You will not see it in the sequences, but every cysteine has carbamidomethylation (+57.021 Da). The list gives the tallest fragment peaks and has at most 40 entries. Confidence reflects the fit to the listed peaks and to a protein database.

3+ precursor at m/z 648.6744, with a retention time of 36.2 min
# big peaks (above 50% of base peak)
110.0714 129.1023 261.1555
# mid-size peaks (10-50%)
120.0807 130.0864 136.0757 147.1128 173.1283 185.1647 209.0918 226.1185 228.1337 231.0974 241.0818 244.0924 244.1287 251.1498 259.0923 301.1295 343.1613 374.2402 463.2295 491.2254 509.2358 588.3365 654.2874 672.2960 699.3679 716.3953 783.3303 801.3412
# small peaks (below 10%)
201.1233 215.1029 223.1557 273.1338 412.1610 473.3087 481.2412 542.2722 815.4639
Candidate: EELHYEKSLVQDVINK (prob. 0.99)
Formula: C86H138N22O29
Theoretical neutral mass: 1943.0000 Da
Mass error: +0.7 ppm
Bond coverage: 11 of 15
Residues whose order the peaks leave open: L3-H4, K7-L9
Annotation:
Imm-H	110.0714
y1-H2O	129.1023
y1-NH3	130.0864
Imm-Y	136.0757
y1	147.1128
internal-SL-CO	173.1283
internal-SL	201.1233
internal-DV	215.1029
internal-LH-CO	223.1557
internal-VQ	228.1337
a2	231.0974
b2-H2O	241.0818
internal-QD	244.0924
y2-NH3	244.1287
internal-LH	251.1498
b2	259.0923
y2	261.1555
internal-HY-CO	273.1338
internal-HY	301.1295
internal-VQD	343.1613
y3	374.2402
y4	473.3087
a4	481.2412
b4-H2O	491.2254
b4	509.2358
y5	588.3365
b5-H2O	654.2874
b5	672.2960
y6-NH3	699.3679
y6	716.3953
b6-H2O	783.3303
b6	801.3412
y7	815.4639

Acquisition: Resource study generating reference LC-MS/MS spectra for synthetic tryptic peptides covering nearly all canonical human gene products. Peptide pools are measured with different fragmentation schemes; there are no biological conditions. Recorded for this sample: run type: standard. Which fragmentation method? HCD. Sample: chemically synthesised peptides.